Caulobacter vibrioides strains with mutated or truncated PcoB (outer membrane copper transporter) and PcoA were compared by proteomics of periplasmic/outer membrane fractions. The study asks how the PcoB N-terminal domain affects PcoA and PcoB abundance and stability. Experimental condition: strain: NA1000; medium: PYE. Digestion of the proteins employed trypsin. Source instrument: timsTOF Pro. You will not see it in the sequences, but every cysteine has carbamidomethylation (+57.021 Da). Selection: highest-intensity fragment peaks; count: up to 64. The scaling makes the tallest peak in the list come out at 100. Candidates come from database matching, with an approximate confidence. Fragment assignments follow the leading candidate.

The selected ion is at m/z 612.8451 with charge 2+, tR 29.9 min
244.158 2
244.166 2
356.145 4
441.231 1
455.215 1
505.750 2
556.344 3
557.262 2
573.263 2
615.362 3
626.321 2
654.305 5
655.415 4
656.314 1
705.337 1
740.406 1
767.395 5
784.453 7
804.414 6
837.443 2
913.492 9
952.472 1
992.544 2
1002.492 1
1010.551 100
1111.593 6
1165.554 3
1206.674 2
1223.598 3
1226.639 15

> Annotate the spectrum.
mz,ion
244.166,y2
356.145,internal-PEE
441.231,b4
455.215,internal-PEEV
556.344,y5
654.305,internal-PEEVQA
655.415,y6
784.453,y7
913.492,y8
992.544,y9-H2O
1010.551,y9
1111.593,y10

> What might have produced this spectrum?
LTPEEVQALPK
Posterior probability: 0.99

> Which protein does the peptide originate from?
Uncharacterized protein (CCNA_00263, A0A0H3C6D7), residues 126 to 136.

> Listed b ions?
b4.